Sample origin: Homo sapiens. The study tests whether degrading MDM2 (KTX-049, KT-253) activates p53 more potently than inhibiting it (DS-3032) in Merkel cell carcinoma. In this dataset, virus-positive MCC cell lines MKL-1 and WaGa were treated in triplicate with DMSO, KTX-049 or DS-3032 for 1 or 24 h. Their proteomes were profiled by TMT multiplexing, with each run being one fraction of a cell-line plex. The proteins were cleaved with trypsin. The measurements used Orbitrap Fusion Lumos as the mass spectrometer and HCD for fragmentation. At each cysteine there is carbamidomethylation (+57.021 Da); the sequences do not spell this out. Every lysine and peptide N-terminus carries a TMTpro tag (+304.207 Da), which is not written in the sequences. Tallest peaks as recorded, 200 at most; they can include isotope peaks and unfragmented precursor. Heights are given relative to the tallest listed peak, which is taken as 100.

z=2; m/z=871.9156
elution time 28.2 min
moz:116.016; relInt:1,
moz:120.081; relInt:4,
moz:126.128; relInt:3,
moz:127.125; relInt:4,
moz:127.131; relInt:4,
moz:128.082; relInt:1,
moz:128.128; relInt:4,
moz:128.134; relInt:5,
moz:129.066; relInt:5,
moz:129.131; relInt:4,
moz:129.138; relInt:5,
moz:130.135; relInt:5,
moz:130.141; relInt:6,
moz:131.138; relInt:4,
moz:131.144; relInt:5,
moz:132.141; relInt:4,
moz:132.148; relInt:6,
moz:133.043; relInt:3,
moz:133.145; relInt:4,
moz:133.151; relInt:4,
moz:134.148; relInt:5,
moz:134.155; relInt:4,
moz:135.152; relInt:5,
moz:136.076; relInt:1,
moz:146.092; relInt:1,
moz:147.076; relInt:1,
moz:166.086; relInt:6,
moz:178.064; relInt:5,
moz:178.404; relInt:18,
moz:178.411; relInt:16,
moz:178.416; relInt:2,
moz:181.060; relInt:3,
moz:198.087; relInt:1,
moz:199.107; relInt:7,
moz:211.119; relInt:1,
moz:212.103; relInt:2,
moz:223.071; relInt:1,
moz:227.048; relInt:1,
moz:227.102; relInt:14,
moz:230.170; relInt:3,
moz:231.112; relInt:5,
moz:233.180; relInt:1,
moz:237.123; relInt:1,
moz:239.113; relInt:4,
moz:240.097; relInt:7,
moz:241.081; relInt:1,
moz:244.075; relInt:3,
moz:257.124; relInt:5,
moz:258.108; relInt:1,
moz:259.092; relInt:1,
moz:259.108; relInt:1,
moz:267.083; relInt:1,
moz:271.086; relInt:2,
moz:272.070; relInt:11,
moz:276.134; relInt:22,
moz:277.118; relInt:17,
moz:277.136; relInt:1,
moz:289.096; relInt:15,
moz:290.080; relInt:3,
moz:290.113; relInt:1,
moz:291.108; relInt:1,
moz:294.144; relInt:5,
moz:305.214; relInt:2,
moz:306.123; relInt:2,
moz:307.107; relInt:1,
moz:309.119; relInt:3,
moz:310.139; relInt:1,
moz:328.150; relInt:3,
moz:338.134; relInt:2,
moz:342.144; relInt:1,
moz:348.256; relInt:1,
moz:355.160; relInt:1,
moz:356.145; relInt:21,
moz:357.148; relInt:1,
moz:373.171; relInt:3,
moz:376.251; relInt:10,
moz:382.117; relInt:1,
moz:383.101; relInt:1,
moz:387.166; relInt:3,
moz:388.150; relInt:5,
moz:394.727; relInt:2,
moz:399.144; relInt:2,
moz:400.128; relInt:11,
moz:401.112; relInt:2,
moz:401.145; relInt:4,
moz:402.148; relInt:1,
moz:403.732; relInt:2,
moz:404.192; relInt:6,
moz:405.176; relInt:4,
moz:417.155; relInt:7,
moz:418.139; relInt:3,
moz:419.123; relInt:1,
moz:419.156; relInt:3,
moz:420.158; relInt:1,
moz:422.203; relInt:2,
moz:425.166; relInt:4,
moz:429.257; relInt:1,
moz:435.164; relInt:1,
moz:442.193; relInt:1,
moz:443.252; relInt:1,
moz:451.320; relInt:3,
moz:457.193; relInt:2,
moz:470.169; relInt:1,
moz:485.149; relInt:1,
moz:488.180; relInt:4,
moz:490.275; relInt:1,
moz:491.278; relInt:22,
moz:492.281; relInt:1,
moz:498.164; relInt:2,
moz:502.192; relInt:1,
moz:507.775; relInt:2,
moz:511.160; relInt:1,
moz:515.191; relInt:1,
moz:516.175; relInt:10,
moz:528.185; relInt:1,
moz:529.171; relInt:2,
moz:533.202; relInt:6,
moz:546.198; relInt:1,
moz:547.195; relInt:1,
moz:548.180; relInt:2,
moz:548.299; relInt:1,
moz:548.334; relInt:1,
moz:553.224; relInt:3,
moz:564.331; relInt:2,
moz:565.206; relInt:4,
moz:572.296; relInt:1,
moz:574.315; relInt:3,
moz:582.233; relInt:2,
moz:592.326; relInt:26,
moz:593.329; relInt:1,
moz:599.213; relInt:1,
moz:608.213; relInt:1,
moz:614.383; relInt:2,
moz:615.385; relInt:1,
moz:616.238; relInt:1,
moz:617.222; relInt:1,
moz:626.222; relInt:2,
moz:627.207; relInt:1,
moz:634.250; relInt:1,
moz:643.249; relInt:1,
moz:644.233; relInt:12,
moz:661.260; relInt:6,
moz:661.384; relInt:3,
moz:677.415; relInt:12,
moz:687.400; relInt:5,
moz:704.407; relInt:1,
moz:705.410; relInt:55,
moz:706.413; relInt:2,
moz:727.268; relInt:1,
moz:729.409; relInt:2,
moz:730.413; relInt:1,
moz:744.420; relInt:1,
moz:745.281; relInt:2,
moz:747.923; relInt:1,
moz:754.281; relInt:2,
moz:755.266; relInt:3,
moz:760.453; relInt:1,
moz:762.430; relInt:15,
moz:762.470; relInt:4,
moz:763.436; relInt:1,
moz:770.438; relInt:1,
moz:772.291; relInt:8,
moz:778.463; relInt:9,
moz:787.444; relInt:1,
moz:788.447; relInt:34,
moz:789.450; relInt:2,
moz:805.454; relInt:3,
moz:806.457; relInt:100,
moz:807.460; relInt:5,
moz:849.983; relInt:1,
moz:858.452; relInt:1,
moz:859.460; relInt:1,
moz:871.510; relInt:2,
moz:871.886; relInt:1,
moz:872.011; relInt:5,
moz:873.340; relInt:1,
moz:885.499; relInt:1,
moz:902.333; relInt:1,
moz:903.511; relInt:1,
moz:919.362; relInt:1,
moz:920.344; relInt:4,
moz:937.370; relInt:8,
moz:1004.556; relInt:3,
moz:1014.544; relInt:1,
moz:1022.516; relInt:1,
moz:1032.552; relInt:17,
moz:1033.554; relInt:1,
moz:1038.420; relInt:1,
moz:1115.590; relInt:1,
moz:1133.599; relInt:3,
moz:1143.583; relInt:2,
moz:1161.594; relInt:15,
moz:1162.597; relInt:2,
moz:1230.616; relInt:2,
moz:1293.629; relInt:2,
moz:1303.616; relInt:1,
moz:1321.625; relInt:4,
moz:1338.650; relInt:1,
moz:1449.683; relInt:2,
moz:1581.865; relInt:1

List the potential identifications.
ADTLTPEECQQF
Certainty: high, 99%

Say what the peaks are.
166.086 → y1
294.144 → y2
422.203 → y3
582.233 → y4
937.370 → y7
1038.420 → y8
376.251 → b1
491.278 → b2
592.326 → b3
705.410 → b4
806.457 → b5
903.511 → b6
1032.552 → b7
1161.594 → b8
1321.625 → b9
1449.683 → b10
276.134 → y2-H2O
277.118 → y2-NH3
404.192 → y3-H2O
405.176 → y3-NH3
565.206 → y4-NH3
919.362 → y7-H2O
920.344 → y7-NH3
574.315 → b3-H2O
687.400 → b4-H2O
788.447 → b5-H2O
885.499 → b6-H2O
1014.544 → b7-H2O
1143.583 → b8-H2O
1303.616 → b9-H2O
348.256 → a1
564.331 → a3
677.415 → a4
778.463 → a5
1004.556 → a7
1133.599 → a8
1293.629 → a9
199.107 → int(TP)
227.102 → int(PE)
241.081 → int(EE-H2O)
257.124 → int(QQ)
259.092 → int(EE)
272.070 → int(EC-H2O)
289.096 → int(CQ)
290.080 → int(EC)
310.139 → int(TPE-H2O)
328.150 → int(TPE)
338.134 → int(PEE-H2O)
356.145 → int(PEE)
400.128 → int(ECQ-H2O)
401.112 → int(EEC-H2O)
417.155 → int(CQQ)
418.139 → int(ECQ)
419.123 → int(EEC)
457.193 → int(TPEE)
516.175 → int(PEEC)
546.198 → int(ECQQ)
644.233 → int(PEECQ)
772.291 → int(PEECQQ)
120.081 → F immonium
133.043 → C(cam) immonium
305.214 → tag ion
126.128 → reporter ion
127.125 → reporter ion
127.131 → reporter ion
128.128 → reporter ion
128.134 → reporter ion
129.131 → reporter ion
129.138 → reporter ion
130.135 → reporter ion
130.141 → reporter ion
131.138 → reporter ion
131.144 → reporter ion
132.141 → reporter ion
132.148 → reporter ion
133.145 → reporter ion
133.151 → reporter ion
134.148 → reporter ion
134.155 → reporter ion
135.152 → reporter ion
277.136 → y2-H2O iso1
357.148 → int(PEE) iso1
492.281 → b2 iso1
593.329 → b3 iso1
706.413 → b4 iso1
789.450 → b5-H2O iso1
807.460 → b5 iso1
1033.554 → b7 iso1
1162.597 → b8 iso1

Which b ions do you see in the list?
b1, b2, b3, b4, b5, b6, b7, b8, b9 and b10.

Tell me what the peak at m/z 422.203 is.
Ion: y3. m/z: 422.203. Corresponds to the last 3 residues (QQF), charge 1+.